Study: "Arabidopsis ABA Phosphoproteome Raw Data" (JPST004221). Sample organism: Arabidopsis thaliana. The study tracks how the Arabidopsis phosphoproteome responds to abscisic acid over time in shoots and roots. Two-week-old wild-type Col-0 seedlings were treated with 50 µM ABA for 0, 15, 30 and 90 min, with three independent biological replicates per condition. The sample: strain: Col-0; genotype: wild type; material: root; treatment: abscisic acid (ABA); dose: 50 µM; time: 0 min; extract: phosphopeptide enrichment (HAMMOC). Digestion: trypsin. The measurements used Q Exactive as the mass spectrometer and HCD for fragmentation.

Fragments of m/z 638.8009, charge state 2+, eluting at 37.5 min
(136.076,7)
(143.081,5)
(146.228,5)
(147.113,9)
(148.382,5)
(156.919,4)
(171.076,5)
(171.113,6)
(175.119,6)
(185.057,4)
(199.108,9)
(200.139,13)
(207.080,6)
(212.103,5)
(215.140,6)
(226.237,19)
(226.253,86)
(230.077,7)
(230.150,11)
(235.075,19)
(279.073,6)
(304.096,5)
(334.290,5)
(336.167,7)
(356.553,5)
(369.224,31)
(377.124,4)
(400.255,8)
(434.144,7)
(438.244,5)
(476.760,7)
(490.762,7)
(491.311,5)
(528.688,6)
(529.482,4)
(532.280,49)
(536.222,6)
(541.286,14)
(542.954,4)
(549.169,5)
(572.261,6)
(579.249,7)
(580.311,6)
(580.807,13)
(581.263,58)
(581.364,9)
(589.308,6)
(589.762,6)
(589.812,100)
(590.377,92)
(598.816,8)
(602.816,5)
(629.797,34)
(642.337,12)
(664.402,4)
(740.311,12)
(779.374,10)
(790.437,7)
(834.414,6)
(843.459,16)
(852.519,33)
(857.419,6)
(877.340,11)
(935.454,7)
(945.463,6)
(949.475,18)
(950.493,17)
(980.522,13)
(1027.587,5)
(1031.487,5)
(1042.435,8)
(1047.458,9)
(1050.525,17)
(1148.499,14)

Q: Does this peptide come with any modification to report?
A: Yes, it has phosphorylation on T10.

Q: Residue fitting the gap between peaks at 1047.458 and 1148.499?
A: Measured gap 101.041 versus residue mass 101.048: a match to threonine (T).

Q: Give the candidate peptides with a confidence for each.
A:
1. KTGLSIQDHT(+79.97)P (prob. 0.99)

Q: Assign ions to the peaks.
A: 171.113 (internal GL), 199.108 (y2-H3PO4), 230.150 (b2), 279.073 (y2-H2O), 336.167 (y3-H3PO4), 400.255 (b4), 434.144 (y3), 490.762 (b9^2), 532.280 (b10-H3PO4^2), 549.169 (y4), 572.261 (b10-H2O^2), 579.249 (y5-H3PO4), 581.263 (b10^2), 589.812 (p-H3PO4^2), 629.797 (p-H2O^2), 779.374 (y7-H3PO4), 843.459 (b8), 877.340 (y7), 949.475 (y9-H3PO4), 980.522 (b9), 1047.458 (y9), 1050.525 (y10-H3PO4), 1148.499 (y10)

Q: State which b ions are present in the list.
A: b2, b4, b8, b9 and b10.

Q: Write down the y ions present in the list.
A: y3, y4, y7, y9 and y10.

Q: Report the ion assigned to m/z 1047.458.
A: The peak at m/z 1047.458 comes from y9, that is, the last 9 residues (GLSIQDHTP), charge 1+.